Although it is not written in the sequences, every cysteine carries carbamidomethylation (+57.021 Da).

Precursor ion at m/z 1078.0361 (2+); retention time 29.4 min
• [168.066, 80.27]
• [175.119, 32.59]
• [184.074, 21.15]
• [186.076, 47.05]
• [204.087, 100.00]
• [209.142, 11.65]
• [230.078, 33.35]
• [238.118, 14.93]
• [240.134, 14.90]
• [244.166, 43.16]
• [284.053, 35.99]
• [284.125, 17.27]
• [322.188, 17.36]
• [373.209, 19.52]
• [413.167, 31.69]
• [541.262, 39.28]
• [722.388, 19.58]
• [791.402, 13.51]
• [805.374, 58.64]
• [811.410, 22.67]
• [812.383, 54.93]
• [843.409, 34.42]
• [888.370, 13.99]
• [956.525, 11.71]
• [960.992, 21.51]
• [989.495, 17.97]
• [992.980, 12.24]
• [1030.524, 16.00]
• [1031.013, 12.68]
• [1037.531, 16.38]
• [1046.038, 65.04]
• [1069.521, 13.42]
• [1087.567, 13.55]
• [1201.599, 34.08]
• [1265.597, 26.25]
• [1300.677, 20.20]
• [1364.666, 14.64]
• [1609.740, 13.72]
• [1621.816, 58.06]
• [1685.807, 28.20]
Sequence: IGPTTPSHVNMM[Oxidation]ETANVLAR
How sure: 0.45
Not ruled out: IGPTTPSHVNM[Oxidation]METANVLAR, probability 0.45
Species: Trichuris suis
Interpreted peaks, assuming the first:
ion	m/z
y1	175.12
y11	1265.60
y12	1364.67
y15	1685.81
y15^2+	843.41
y18^2+	992.98
b8	791.40
y11-CH4SO	1201.60
y15-CH4SO	1621.82
y15-CH4SO^2+	811.41
p-CH4SO^2+	1046.04
p-NH3^2+	1069.52

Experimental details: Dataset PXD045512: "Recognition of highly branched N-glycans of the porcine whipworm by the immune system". The sample was prepared from Trichuris suis. Enzyme: trypsin. Instrument for these spectra: Q Exactive.